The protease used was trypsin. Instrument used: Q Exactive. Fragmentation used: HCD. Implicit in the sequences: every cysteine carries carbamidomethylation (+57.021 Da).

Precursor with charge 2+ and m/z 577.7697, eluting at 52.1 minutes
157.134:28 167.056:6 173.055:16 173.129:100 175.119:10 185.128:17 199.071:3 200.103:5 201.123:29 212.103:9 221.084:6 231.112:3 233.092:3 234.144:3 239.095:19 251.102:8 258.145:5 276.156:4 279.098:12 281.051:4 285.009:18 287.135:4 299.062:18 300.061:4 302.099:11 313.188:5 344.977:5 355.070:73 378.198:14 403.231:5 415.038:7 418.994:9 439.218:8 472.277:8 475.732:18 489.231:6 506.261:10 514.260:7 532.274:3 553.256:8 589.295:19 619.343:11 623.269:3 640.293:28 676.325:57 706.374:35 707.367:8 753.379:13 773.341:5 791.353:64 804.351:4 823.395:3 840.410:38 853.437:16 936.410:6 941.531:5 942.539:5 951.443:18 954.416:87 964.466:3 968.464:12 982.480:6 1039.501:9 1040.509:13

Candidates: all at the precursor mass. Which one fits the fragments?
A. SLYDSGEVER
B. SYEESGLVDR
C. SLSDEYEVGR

The answer is A. Ion types: b and y; matched: 9 for A, 2 for B and 3 for C.

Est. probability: 99%
Peak identities:
  173.129 a2
  175.119 y1
  201.123 b2
  287.135 y2-NH3
  403.231 y3
  514.260 y4-H2O
  532.274 y4
  589.295 y5
  623.269 b6
  676.325 y6
  773.341 y7-H2O
  791.353 y7
  936.410 y8-H2O
  954.416 y8
Probable co-eluting peptide: LAQSLSNYEK, 2+, precursor 576.80. Ions: b2 185.128, y2 276.156, b3 313.188, y3 439.218, y5 640.293, y6 753.379, y7 840.410, y8 968.464, y9 1039.501